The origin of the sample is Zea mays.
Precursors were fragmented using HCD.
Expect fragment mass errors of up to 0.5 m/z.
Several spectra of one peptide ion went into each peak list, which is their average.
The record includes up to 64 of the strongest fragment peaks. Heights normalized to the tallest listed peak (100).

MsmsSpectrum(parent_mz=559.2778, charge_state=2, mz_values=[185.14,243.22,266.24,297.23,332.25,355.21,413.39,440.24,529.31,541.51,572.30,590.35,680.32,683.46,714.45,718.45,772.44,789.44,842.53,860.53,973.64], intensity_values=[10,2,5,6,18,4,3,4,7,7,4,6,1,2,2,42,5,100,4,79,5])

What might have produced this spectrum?
GSLAAEEQANK
Confidence: very high, 99%

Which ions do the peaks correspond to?
y3 332.25
y6 718.45
y7 789.44
y8 860.53
y9 973.64
b6 529.31
y2-H2O 243.22
y5-NH3 572.30
y7-NH3 772.44
y8-H2O 842.53

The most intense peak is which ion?
m/z 789.44 is y7: the last 7 residues (AEEQANK), charge 1+.